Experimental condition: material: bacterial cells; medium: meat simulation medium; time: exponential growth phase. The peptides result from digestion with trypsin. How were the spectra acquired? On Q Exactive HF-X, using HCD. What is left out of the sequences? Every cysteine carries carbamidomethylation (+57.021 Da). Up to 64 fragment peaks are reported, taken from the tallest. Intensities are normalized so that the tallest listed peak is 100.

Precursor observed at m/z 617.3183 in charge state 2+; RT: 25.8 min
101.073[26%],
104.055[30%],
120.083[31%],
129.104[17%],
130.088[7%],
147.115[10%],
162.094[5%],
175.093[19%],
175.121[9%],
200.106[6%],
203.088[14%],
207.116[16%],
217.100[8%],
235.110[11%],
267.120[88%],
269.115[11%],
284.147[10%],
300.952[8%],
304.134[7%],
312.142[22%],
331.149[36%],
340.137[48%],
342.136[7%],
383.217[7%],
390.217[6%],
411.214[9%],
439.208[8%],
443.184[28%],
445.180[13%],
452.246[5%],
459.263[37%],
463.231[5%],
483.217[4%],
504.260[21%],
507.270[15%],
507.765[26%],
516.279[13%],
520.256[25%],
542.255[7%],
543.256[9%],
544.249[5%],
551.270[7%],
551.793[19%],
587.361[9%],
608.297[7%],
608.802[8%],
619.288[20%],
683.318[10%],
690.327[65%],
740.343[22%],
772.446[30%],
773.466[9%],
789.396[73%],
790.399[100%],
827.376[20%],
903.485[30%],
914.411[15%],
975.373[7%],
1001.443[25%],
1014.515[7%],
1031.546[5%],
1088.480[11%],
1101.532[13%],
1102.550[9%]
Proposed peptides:
1. MAQMGQKPSQK 0.99
Chemical formula: C50H88N16O16S2; Mass error: +17.4 ppm; Precursor neutral mass: 1232.622 Da; Specificity: one end was not made by the enzyme
What each peak is: 459.26 y4+ | 331.15 b3+ | 772.45 y7+ | 903.49 y8+ | 104.06 immonium M | 101.07 immonium Q | 507.77 y9-NH3++ | 551.79 y10++ | 175.09 a2+ | 129.10 y1-H2O+ | 507.27 y9-H2O++ | 203.09 b2+ | 516.28 y9++ | 147.12 y1+ | 587.36 y5+ | 608.80 prec-NH3++ | 1014.52 y9-NH3+ | 130.09 y1-NH3+ | 1031.55 y9+ | 452.25 y8++